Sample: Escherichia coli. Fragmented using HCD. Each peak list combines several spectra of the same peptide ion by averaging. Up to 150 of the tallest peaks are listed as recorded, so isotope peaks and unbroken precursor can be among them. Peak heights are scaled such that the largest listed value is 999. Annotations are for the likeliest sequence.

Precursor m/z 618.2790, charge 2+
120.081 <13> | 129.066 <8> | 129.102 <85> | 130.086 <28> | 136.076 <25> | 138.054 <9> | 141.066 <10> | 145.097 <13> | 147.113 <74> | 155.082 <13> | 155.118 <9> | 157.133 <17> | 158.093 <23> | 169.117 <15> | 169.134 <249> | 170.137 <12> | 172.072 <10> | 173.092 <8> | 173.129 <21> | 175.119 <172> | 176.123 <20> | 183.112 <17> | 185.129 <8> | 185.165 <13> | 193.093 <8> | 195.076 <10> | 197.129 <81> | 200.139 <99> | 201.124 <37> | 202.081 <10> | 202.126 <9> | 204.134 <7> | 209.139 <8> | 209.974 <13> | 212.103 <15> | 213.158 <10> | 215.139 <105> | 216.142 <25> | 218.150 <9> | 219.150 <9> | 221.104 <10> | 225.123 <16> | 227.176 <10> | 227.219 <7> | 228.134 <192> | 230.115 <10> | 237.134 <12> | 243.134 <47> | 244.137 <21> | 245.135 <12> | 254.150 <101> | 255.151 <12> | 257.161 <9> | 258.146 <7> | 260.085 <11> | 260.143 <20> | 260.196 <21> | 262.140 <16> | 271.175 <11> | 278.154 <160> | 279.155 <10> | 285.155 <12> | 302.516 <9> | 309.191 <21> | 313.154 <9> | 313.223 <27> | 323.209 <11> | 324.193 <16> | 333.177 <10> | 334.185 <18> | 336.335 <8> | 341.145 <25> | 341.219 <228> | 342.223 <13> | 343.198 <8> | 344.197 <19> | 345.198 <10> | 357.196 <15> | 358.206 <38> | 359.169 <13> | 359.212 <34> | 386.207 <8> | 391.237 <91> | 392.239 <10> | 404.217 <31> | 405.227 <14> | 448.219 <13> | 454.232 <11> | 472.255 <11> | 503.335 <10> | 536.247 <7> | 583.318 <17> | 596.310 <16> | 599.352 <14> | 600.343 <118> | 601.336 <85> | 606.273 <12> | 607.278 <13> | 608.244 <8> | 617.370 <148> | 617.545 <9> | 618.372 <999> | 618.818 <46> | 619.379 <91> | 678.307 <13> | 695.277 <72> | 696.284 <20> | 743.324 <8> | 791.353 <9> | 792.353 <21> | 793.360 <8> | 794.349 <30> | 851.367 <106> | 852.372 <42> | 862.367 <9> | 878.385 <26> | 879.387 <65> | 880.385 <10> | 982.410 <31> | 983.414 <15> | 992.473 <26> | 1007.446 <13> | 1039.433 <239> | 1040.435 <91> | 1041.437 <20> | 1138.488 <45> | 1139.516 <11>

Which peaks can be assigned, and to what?
* 169.134 = a2
* 1039.433 = y10
* 175.119 = y1
* 851.367 = y8
* 254.150 = b3
* 1040.435 = y10+i
* 197.129 = b2
* 695.277 = y6
* 1138.488 = y11
* 852.372 = y8+i
* 982.410 = y9
* 794.349 = y7
* 158.093 = y1-NH3
* 176.123 = y1+i
* 1041.437 = y10+2i
* 696.284 = y6+i
* 983.414 = y9+i
* 448.219 = y4
* 170.137 = a2+i
* 255.151 = b3+i
* 608.244 = y5

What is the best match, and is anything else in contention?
{"PVGMGVSC[+57.0215]SADR": "near certain, 99%"}

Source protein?
Fumarate hydratase class I, aerobic (fumA, P0AC33), residues 311 to 322 (shared; other genes: 1).

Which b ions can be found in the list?
b2 and b3.